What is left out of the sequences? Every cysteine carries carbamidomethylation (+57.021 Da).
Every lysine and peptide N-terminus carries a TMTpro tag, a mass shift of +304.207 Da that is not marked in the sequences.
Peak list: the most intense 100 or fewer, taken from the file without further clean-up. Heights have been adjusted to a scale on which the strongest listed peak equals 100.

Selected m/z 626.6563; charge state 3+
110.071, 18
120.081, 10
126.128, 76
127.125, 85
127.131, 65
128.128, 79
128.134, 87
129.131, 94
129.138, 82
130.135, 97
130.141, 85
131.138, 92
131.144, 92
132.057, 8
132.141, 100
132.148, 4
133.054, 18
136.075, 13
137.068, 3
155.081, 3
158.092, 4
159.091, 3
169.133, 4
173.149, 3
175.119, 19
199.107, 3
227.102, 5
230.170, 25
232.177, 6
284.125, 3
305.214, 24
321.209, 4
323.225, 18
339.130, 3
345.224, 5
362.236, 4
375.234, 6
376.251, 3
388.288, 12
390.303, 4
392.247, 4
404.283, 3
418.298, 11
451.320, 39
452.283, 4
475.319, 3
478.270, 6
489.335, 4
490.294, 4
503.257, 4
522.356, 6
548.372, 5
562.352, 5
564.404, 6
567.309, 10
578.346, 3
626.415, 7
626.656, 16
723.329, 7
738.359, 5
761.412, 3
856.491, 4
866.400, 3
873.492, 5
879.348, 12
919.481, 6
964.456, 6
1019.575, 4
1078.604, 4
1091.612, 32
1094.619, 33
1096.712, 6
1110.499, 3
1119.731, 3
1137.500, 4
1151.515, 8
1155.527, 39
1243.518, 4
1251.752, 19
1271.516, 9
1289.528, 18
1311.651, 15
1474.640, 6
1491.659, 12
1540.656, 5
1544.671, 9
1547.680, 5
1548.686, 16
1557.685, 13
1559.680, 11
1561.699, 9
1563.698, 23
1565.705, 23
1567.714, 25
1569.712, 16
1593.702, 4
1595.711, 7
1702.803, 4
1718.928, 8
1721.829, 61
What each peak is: no ion series assigned
Likeliest peptide: unassigned

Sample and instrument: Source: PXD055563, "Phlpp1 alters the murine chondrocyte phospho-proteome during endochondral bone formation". Organism: Mus musculus. The enzyme used for digestion was trypsin. Analysis was carried out on Orbitrap Fusion Lumos.